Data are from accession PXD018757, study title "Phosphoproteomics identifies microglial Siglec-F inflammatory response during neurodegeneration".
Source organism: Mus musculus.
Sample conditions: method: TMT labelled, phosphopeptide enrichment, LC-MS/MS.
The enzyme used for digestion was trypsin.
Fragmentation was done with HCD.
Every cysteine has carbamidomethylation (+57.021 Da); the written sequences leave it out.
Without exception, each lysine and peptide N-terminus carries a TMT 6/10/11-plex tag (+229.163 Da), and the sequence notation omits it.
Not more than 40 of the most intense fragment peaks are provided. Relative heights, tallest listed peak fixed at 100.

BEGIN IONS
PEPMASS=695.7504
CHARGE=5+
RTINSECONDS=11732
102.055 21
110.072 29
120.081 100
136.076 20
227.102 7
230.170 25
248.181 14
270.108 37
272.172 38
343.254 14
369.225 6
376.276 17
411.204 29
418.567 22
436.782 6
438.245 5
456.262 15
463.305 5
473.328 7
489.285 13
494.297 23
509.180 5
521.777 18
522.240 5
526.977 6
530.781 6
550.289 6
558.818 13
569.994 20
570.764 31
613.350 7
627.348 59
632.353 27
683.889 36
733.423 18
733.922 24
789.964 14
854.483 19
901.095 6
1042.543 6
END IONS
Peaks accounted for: 272.172 y2 +PR | 436.782 b4++ | 494.297 b5++ +D | 558.818 b6++ +E | 627.348 b7++ +H | 418.567 b7+++ | 683.889 b8++ +I | 456.262 b8+++ | 733.423 b9++ +V | 489.285 b9+++ | 789.964 b10++ +L | 526.977 b10+++ | 854.483 b11++ +E | 569.994 b11+++ | 438.245 y4-H3PO4 | 632.353 y6-H3PO4 | 522.240 y9-H3PO4++ | 570.764 y10-H3PO4++ | 227.102 EP internal | 270.108 PGD internal | 463.305 HIVL internal | 509.180 PPFS[+79.9663] internal | 102.055 imm E | 110.072 imm H | 120.081 imm F | 230.170 intact tag | 733.922 b9++ isotope
Assignment: GIKDDEHIVLEPGDLFPPFS[+79.9663]PPPS[+79.9663]PR
Reliability: 99%
Chemical formula: C148[13C]8H240N34[15N]2O49P2 | Calculated mass: 3473.7079 Da | Error: +2.2 ppm | Explained intensity: 80% | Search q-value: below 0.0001 | Protein match: Transmembrane protein 94 (Tmem94, Q7TSH8) | Protein positions: 202-227